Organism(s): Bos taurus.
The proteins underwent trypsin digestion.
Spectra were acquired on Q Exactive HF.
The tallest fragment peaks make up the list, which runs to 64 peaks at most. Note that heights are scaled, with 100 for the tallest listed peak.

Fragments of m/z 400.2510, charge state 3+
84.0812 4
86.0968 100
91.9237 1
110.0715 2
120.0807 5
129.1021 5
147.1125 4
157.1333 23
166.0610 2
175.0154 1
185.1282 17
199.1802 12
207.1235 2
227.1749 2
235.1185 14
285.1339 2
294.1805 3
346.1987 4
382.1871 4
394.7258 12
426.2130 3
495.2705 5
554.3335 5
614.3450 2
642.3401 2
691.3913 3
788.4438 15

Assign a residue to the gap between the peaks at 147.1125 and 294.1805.
A difference of 147.0680 is observed; it matches phenylalanine (F), residue mass 147.0684.

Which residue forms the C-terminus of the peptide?
Lysine (K)

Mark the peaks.
147.1125 y1 +K; 294.1805 y2 +F; 554.3335 y4 +FL; 691.3913 y5 +H; 346.1987 y5^2; 788.4438 y6 +P; 394.7258 y6^2; 185.1282 b2 +LA; 129.1021 y1-H2O; 157.1333 a2; 199.1802 LI-CO internal; 207.1235 PH-CO internal; 227.1749 LI internal; 235.1185 PH internal; 285.1339 HF internal; 382.1871 PHF internal; 495.2705 IPHF internal; 642.3401 PHFLF internal; 84.0812 Imm-K-NH3; 86.0968 Imm-L/I; 110.0715 Imm-H; 120.0807 Imm-F

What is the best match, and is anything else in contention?
1. LALIPHFLFK (99%)

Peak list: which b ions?
b2.